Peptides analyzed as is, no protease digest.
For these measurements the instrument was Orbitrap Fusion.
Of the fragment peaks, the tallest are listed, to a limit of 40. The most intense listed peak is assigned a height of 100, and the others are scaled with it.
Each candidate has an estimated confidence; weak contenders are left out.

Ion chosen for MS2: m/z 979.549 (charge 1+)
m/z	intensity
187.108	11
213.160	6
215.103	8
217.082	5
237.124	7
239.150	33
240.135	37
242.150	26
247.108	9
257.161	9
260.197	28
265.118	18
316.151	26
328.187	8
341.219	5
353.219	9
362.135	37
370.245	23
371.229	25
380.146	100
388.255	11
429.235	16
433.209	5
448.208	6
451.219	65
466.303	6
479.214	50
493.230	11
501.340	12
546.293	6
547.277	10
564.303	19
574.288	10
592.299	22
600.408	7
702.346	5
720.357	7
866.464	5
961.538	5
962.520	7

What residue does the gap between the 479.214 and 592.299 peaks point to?
Gap: 113.085 | Match: leucine or isoleucine (L/I) | Residue mass: 113.084

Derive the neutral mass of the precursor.
In daltons, 978.542, from (m/z − 1.00728) × 1.

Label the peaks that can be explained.
y(2) +KI at 260.20; y(3) +Q at 388.26; y(4) +L at 501.34; y(5) +V at 600.41; b(2) +YT at 265.12; b(3) +D at 380.15; b(4) +V at 479.21; b(5) +L at 592.30; b(6) +Q at 720.36; y(3)-18 at 370.25; b(5)-18 at 574.29; b(6)-18 at 702.35; a(2) at 237.12; a(4) at 451.22; a(5) at 564.30; prec-18 at 961.54; prec-17 at 962.52; int. DV-28 at 187.11; int. VL at 213.16; int. DV at 215.10; int. TD at 217.08; int. LQ at 242.15; int. QK at 257.16; int. TDV at 316.15; int. DVL at 328.19; int. VLQ at 341.22; int. TDVL at 429.24

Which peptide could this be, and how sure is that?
{"YTDVLQKI": "99%"}